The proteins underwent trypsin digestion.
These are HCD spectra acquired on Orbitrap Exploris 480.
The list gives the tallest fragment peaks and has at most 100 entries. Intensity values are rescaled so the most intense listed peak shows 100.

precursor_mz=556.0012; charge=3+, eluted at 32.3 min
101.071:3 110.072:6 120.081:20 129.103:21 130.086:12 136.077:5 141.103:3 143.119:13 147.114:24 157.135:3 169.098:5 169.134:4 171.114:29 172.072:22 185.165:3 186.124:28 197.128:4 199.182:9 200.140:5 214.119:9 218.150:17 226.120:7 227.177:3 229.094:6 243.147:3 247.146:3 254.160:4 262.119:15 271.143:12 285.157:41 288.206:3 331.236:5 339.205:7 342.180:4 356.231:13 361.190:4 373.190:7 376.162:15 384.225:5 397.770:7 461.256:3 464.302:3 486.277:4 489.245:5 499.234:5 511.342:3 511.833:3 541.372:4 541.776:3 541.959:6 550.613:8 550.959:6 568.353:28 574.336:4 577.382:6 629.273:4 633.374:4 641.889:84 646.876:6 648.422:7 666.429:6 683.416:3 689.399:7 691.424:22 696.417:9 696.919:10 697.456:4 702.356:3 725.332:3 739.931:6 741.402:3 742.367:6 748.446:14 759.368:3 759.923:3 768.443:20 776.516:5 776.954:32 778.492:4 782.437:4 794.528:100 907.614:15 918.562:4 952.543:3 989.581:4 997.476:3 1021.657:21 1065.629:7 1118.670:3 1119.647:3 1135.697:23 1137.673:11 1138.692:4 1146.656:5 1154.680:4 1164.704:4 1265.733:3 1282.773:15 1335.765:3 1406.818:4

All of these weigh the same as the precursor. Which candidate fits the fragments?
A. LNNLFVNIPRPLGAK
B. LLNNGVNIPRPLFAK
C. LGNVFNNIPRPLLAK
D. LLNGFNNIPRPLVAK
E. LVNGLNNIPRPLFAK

Answer: C
Matched b and y ions stand at 5 for A, 4 for B, 19 for C, 4 for D and 6 for E.

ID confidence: very strong
Ions assigned: y7 = 794.528, y11++ = 641.889, b3 = 285.157, y14++ = 776.954, b2 = 171.114, internal NV-CO = 186.124, y10++ = 568.353, y1 = 147.114, y10 = 1135.697, internal GN = 172.072, y12++ = 691.424, y9 = 1021.657, y1-H2O = 129.103, Imm-F = 120.081, y14-NH3++ = 768.443, y2 = 218.150, internal FNN = 376.162, internal FN = 262.119, y11 = 1282.773, y8 = 907.614, y13++ = 748.446, a4 = 356.231, a2 = 143.119, y1-NH3 = 130.086, internal GNV = 271.143, internal NV = 214.119, internal LL-CO = 199.182, y7++ = 397.770, internal PRPLLA = 648.422, internal NN = 229.094, y13-NH3++ = 739.931, internal PRPLL = 577.382, y3 = 331.236, internal FNNI = 489.245, b4 = 384.225, y2-H2O = 200.140, internal NVF = 361.190, y5 = 541.372, y11-NH3++ = 633.374, internal NNI = 342.180, y10-NH3 = 1118.670, y11-NH3 = 1265.733, internal VF = 247.146, b12 = 1335.765, internal LL = 227.177, internal IPRP = 464.302